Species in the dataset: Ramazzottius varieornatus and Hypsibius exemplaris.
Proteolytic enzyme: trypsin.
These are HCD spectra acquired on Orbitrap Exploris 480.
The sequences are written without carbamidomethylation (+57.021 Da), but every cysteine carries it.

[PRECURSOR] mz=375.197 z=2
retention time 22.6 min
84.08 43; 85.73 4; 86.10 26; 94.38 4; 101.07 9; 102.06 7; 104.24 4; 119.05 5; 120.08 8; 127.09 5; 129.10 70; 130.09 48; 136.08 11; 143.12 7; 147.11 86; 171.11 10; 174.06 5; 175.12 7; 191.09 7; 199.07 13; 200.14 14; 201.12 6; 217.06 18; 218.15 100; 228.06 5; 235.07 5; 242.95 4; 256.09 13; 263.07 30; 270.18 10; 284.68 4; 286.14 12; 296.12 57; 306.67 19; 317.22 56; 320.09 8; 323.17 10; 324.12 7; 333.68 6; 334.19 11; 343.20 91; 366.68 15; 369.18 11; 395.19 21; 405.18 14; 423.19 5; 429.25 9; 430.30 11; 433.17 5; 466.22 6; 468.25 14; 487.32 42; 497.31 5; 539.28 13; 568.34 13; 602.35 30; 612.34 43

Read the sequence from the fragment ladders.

Precursor m/z = 375.197, charge = 2+, neutral mass = 748.379 Da.

From the C-terminus, the y series, with water plus one proton (19.018) as its origin:
y1 147.11: +128.09 = K
y2 218.15: +71.04 = A
y3 317.22: +99.07 = V
y4 430.30: +113.08 = L/I
y5 487.32: +57.02 = G
y6 602.35: +115.03 = D
Remaining mass between the last y ion and MH+: 147.04 = M(+15.99)

b ladder from the N-terminus, baseline proton = 1.007:
b2 263.07: +262.06 = a gap that fits D + M(+15.99), or M + M (order open)
b3 320.09: +57.02 = G
b4 433.17: +113.08 = L/I
Subtracting water and the last b ion from MH+: 298.21 = residues not identified by this step

Answer: the peptide is M[Oxidation]DGIVAK, with calculated mass 748.379 Da. The steps do not tell L from I, so the letters chosen there are not shown by the ladders.

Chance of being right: 0.99
Fragment annotation: {"147.11": "y1 +K", "218.15": "y2 +A", "317.22": "y3 +V", "430.30": "y4 +I", "487.32": "y5 +G", "602.35": "y6 +D", "263.07": "b2 +M[Oxidation]D", "320.09": "b3 +G", "433.17": "b4 +I", "129.10": "y1-H2O", "130.09": "y1-NH3", "200.14": "y2-H2O", "201.12": "y2-NH3", "199.07": "b2-CH4SO", "256.09": "b3-CH4SO", "369.18": "b4-CH4SO", "468.25": "b5-CH4SO", "539.28": "b6-CH4SO", "235.07": "a2", "405.18": "a4", "343.20": "p-CH4SO 2+", "366.68": "p-NH3 2+", "143.12": "int(GI-CO)", "171.11": "int(GI)", "270.18": "int(GIV)", "286.14": "int(DGI)", "84.08": "imm. K-NH3", "86.10": "imm. L/I"}